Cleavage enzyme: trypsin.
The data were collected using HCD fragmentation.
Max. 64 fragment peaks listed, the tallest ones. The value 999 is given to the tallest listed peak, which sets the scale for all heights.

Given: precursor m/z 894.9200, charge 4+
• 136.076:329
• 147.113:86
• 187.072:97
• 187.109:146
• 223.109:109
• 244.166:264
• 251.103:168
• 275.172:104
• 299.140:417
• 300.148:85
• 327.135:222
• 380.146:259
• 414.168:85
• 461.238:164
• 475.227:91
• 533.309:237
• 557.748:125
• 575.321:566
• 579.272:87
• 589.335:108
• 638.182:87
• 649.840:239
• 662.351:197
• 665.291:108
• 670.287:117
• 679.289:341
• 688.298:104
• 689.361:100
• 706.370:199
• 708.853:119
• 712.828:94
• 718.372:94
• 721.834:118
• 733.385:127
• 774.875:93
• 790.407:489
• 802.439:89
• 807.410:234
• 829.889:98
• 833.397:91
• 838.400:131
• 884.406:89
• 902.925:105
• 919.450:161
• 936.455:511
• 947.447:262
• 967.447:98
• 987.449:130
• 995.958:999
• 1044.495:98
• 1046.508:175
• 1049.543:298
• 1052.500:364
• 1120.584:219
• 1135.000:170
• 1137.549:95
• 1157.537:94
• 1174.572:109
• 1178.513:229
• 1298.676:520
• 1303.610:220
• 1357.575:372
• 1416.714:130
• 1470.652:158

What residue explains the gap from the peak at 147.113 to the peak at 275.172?
Here the gap is 128.059, a match for glutamine (Q) with its residue mass of 128.059.

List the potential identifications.
GEGTLREDVC(cam)ADGLLGEEQMIEQVNDEKGEQK, 99%

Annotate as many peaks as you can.
147.11 is y1; 187.07 is b2; 275.17 is y2; 327.14 is b4-H2O; 461.24 is y4; 579.27 is y10-NH3^2; 589.34 is y5; 708.85 is y12^2; 718.37 is y6; 829.89 is y14-NH3^2; 833.40 is y7; 838.40 is y14^2; 902.93 is y15^2; 947.45 is y8; 967.45 is y16^2; 987.45 is y17-NH3^2; 995.96 is y17^2; 1046.51 is y9; 1052.50 is y18^2; 1137.55 is y20^2; 1157.54 is y10-NH3; 1174.57 is y10; 1303.61 is y11; 1416.71 is y12

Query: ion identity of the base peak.
For m/z 995.958, the assignment is y17^2: the last 17 residues (GEEQMIEQVNDEKGEQK), charge 2+.

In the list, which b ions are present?
b2.

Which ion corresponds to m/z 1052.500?
The identity of the m/z 1052.500 peak is y18^2: the last 18 residues (LGEEQMIEQVNDEKGEQK), charge 2+.